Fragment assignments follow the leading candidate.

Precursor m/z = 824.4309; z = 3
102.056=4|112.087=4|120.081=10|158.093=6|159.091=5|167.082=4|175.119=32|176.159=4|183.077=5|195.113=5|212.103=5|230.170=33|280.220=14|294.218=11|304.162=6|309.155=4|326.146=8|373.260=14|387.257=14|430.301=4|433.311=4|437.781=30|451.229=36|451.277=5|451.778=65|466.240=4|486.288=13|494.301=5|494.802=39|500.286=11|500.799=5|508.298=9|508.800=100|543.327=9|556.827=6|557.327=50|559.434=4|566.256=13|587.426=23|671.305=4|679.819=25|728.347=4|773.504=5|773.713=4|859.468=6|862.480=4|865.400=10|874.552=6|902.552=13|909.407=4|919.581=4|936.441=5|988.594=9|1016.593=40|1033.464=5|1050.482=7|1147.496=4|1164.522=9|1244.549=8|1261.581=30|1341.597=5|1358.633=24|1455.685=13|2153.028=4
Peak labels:
175.119  y1 +R
304.162  y2 +E
451.229  y3 +F
566.256  y4 +D
865.400  y7 +GLE
936.441  y8 +A
1050.482  y9 +N
1164.522  y10 +N
1261.581  y11 +P
1358.633  y12 +P
679.819  y12 2+
1455.685  y13 +P
728.347  y13 2+
587.426  b1 +[+229.1629]-K[+229.1629]
294.218  b1 2+
773.504  b2 +W
387.257  b2 2+
902.552  b3 +E
451.778  b3 2+
1016.593  b4 +N
508.800  b4 2+
557.327  b5 2+ +P
158.093  y1-NH3
1033.464  y9-NH3
1147.496  y10-NH3
1244.549  y11-NH3
1341.597  y12-NH3
671.305  y12-NH3 2+
500.286  b4-NH3 2+
559.434  a1
874.552  a3
988.594  a4
195.113  PP internal
212.103  NP internal
309.155  NPP internal
326.146  PNN internal
102.056  immonium E
112.087  immonium R-NH3
120.081  immonium F
159.091  immonium W
230.170  tag ion
Call: [+229.1629]-K[+229.1629]WENPPPNNAGLEDFER 0.99
Mods: a TMT 6/10/11-plex tag on the N-terminus and a TMT 6/10/11-plex tag on K1; Molecular formula: C105[13C]8H169N27[15N]2O33; Calculated monoisotopic mass: 2470.2647 Da; Cleavages seen: 14 of 16; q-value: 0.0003; Source protein: cAMP-dependent protein kinase (PRKACB, A0A5F9DCK4); Location: 77-93; Protein's organism: Oryctolagus cuniculus; Measured neutral mass: 2470.271 Da

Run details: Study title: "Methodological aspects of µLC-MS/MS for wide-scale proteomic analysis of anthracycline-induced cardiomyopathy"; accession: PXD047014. Material from Oryctolagus cuniculus was analysed. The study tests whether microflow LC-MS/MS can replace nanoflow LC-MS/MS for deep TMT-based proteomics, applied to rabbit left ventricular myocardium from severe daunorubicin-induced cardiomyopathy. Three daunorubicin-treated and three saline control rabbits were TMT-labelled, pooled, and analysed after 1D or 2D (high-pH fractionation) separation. The sample: strain: New Zealand White; material: left ventricular myocardium; tmt channels: daunorubicin-treated and saline control, 3 animals each. Cleaved with trypsin. The measurements used Q Exactive as the mass spectrometer and HCD for fragmentation.